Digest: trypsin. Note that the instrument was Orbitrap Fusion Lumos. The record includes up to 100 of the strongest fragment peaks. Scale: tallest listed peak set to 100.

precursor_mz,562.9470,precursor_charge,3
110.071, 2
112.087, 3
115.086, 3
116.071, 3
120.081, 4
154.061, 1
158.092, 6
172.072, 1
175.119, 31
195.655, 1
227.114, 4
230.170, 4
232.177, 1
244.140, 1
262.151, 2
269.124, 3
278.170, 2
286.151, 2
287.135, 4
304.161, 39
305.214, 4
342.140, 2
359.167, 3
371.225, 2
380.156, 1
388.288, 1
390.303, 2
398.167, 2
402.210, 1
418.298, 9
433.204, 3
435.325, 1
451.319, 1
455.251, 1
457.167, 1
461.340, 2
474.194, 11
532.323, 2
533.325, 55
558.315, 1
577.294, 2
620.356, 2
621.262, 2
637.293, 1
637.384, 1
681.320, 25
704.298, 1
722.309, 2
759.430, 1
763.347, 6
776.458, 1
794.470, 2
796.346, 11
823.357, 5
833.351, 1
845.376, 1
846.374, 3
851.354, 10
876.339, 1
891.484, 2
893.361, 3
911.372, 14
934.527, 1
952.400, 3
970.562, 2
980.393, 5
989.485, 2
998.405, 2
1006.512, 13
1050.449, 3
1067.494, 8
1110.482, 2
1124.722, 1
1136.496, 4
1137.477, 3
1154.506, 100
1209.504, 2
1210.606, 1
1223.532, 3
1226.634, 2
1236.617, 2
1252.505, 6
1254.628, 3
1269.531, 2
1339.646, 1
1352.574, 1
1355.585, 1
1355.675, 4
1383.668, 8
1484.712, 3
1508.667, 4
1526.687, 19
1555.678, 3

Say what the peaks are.
mz,ion
112.087,R-17 immonium
120.081,F immonium
158.092,y1-17
175.119,y1
244.140,internal SR
286.151,y2-18
287.135,y2-17
304.161,y2
305.214,intact tag
359.167,internal DSR
390.303,a1
418.298,b1
433.204,y3
474.194,internal DSRD
533.325,b2
577.294,b7^2
620.356,b3
681.320,y5
759.430,b4-17
776.458,b4
796.346,y6
891.484,b5
893.361,y7-18
911.372,y7
989.485,b6-17
1006.512,b6
1050.449,y8-17
1136.496,y9-18
1137.477,y9-17
1154.506,y9
1226.634,a8
1236.617,b8-18
1252.505,y10-17
1254.628,b8
1269.531,y10
1355.675,a9
1383.668,b9

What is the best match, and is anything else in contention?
{"(tmtpro)-IDSRDDFTEER": "99%"}

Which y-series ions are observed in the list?
y1, y2, y3, y5, y6, y7, y9 and y10.

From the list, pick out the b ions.
b1, b2, b3, b4, b5, b6, b7, b8 and b9.

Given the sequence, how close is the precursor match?
The mass error is +0.6 ppm, as the calculated m/z is 562.9467.

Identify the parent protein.
Succinate dehydrogenase [ubiquinone] iron-sulfur subunit, mitochondrial (Sdhb, Q9CQA3), residues 222 to 232.